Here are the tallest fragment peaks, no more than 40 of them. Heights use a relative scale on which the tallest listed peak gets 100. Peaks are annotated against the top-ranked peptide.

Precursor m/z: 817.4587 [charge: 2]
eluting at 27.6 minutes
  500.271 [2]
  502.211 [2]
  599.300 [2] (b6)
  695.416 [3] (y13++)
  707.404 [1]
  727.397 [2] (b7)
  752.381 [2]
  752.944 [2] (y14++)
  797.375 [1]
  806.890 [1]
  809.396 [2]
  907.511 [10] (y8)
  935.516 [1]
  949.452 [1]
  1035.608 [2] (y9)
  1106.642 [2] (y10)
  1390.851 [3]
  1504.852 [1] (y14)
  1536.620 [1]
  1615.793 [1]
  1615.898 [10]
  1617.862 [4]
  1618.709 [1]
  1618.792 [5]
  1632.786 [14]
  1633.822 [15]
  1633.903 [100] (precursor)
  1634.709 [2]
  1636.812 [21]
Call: EN[Deamidated]GLLAKPTHGNIIR, 0.90
Error: +5.0 ppm | Organism: Chryseobacterium nematophagum | Observed mass: 1632.903 Da | Order taken from the database: G3-L5, P8-R15

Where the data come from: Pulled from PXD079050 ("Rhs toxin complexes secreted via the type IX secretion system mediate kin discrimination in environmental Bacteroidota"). The sample originates from Chryseobacterium nematophagum. Sample details: material: culture supernatant (secreted proteins); time: overnight culture; extract: TCA precipitation. enzyme=trypsin. Tandem mass spectra were obtained on timsTOF HT.